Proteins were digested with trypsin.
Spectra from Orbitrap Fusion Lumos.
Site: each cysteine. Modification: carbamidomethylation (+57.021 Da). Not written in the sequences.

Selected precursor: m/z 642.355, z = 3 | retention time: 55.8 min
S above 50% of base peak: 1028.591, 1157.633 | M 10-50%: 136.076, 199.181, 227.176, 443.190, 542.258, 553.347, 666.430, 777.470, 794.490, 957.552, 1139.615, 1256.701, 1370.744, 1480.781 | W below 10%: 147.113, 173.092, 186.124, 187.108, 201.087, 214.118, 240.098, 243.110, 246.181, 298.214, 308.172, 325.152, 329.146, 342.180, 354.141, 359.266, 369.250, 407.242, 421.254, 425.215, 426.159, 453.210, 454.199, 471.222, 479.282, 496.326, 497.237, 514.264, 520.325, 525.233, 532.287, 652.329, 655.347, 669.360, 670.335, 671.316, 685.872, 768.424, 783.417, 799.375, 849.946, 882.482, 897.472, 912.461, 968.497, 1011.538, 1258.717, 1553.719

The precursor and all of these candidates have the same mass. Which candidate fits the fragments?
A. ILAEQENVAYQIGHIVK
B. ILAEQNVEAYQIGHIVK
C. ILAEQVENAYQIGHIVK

Answer B: ILAEQNVEAYQIGHIVK. A count of matched b and y ions gives 17 for A, 20 for B and 18 for C.

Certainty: 0.99
Peaks accounted for:
y10 1157.633
y9 1028.591
a2 199.181
y8 957.552
y5 553.347
y12 1370.744
y11 1256.701
b2 227.176
y6 666.430
y7 794.490
y13-H2O 1480.781
y10-H2O 1139.615
y7-NH3 777.470
imm. Y 136.076
AEQN internal 443.190
IGH internal 308.172
AE internal 201.087
y4 496.326
AEQ internal 329.146
QN internal 243.110
y15 2+ 849.946
y1 147.113
b6 669.360
y2 246.181
y3 359.266
AE-CO internal 173.092
b3 298.214
y8 2+ 479.282
QNV internal 342.180
b7 768.424
GHIV internal 407.242
y12 2+ 685.872
b8 897.472
NV internal 214.118
EQNV internal 471.222
NV-CO internal 186.124
IGHI internal 421.254
b6-NH3 652.329